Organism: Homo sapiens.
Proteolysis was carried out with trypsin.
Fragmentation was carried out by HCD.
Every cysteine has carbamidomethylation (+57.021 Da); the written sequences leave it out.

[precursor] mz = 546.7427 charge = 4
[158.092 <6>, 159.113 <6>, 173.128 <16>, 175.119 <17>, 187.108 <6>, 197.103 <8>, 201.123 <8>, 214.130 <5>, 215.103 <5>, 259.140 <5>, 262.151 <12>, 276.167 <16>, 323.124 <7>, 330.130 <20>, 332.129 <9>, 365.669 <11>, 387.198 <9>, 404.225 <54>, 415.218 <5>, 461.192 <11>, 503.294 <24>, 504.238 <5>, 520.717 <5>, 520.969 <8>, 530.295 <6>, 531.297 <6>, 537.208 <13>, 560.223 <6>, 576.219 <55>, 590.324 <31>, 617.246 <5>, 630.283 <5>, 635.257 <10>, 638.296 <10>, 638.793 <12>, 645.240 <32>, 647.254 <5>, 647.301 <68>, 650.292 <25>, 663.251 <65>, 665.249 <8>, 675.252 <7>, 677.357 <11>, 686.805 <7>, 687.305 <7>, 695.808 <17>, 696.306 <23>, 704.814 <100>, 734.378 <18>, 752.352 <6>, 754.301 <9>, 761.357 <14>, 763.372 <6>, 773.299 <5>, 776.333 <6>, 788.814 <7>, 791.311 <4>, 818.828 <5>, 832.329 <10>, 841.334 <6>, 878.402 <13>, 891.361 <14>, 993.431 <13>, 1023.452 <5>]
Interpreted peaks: 175.119 is y1 | 276.167 is y2 | 404.225 is y3 | 503.294 is y4 | 590.324 is y5 | 677.357 is y6 | 734.378 is y7 | 1023.452 is y9 | 647.301 is y11²⁺ | 704.814 is y12²⁺ | 761.357 is y13²⁺ | 214.130 is b2 | 461.192 is b4 | 576.219 is b5 | 663.251 is b6 | 332.129 is b6²⁺ | 776.333 is b7 | 891.361 is b8 | 754.301 is b13²⁺ | 841.334 is b15²⁺ | 158.092 is y1-NH3 | 259.140 is y2-NH3 | 387.198 is y3-NH3 | 638.296 is y11-H2O²⁺ | 638.793 is y11-NH3²⁺ | 695.808 is y12-H2O²⁺ | 696.306 is y12-NH3²⁺ | 752.352 is y13-H2O²⁺ | 197.103 is b2-NH3 | 645.240 is b6-H2O | 323.124 is b6-H2O²⁺ | 788.814 is b14-H2O²⁺ | 832.329 is b15-H2O²⁺ | 635.257 is a6 | 159.113 is SV-CO internal | 173.128 is SL-CO internal | 187.108 is SV internal | 201.123 is SL internal | 560.223 is NRCE internal
Hits:
1. GRSCDSLN[Deamidated]NRCEGSSVQTR: 0.99
Modifications: deamidation on N8
Elemental formula: C81H138N32O35S2
Monoisotopic mass: 2182.9444 Da
Error: -1.2 ppm
Organism: Homo sapiens
Observed mass: 2182.942 Da
Order taken from the database: G1-R2, S3-C4, N9-R10, C11-E12